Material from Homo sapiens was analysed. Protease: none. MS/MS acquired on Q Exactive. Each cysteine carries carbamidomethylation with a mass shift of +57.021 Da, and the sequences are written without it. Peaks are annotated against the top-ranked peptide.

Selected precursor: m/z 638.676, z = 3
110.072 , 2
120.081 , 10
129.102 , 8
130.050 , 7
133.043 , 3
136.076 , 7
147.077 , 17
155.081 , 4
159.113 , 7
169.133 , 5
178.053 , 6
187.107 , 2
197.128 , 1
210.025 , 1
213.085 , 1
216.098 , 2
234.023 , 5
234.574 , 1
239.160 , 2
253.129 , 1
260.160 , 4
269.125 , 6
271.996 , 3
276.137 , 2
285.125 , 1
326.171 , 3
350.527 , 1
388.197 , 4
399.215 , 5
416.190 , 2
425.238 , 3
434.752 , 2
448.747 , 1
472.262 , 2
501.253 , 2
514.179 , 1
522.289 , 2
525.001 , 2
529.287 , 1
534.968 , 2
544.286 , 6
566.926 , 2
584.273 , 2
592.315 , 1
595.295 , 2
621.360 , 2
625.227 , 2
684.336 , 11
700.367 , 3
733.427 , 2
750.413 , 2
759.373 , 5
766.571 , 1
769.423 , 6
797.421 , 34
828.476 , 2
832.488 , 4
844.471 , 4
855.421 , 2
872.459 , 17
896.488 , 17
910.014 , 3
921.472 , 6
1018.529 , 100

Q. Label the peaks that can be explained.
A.
147.08: y1 +Q
260.16: y2 +L
750.41: y6
921.47: y8 +GN
1018.53: y9 +P
276.14: b2 +M[Oxidation]K
472.26: b4 +PV
684.34: b6 +PD
797.42: b7 +L
399.22: b7^2+
896.49: b8 +V
448.75: b8^2+
130.05: y1-NH3
501.25: y9-NH3^2+
733.43: b7-CH4SO
832.49: b8-CH4SO
769.42: a7
155.08: internal-PG
169.13: internal-PV-CO
197.13: internal-PV
213.09: internal-PD
216.10: internal-SQ
269.13: internal-PGN
326.17: internal-PDL
416.19: internal-PGNF
425.24: internal-VPDL
522.29: internal-PVPDL
544.29: internal-PGNFK
621.36: internal-PVPDLV
120.08: immonium F

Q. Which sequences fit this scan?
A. {"M[Oxidation]KPVPDLVPGNFKSQLQ": "99%"}

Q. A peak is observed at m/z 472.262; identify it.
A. m/z 472.262 corresponds to b4, i.e. the first 4 residues (MKPV), charge 1+.